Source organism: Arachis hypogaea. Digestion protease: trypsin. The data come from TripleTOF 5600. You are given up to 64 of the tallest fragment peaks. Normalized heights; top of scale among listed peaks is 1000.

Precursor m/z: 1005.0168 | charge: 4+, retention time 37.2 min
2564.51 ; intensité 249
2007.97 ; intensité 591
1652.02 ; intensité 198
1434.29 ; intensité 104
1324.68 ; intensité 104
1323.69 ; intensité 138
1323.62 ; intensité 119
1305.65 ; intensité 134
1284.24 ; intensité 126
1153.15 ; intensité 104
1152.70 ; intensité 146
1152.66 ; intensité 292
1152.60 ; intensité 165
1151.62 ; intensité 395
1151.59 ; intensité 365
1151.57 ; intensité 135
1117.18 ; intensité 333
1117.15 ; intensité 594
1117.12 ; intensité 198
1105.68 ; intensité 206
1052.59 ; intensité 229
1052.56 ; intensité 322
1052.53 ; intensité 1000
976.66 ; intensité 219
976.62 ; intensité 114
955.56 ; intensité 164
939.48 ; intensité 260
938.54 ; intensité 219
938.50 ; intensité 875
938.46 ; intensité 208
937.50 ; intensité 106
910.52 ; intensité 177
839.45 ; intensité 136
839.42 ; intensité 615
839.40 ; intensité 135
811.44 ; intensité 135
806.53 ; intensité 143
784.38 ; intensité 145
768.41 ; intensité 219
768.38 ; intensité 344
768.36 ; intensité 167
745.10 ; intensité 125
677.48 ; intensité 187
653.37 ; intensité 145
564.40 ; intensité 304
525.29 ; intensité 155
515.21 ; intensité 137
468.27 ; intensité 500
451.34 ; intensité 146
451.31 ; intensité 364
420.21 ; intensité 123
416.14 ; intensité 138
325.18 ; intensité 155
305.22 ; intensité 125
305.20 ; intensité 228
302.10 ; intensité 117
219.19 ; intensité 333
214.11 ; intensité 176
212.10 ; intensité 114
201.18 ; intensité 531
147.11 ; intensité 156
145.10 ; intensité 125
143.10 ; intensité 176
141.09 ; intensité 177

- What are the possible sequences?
  [iTRAQ8plex]-YGQDAVNVGDEGGFAPNIQENK[iTRAQ8plex]EGLELLK[iTRAQ8plex], high, 99%

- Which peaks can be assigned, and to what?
  y1 = 451.31, y2 = 564.40, y3 = 677.48, y4 = 806.53, y6 = 976.62, y7 = 1105.68, y9 = 1652.02, y14++ = 1117.15, y14+++ = 745.10, y15++ = 1152.66, b1 = 468.27, b2 = 525.29, b4 = 768.38, b5 = 839.42, b6 = 938.50, b7 = 1052.53, b8 = 1151.59, b10-H2O = 1305.65, GDE internal = 302.10, PNI internal = 325.18

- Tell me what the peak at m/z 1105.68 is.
  m/z 1105.68 is y7: the last 7 residues (EGLELLK), charge 1+.

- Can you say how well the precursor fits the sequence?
  Taking 1005.0388 as the calculated m/z, the error equals -21.8 ppm.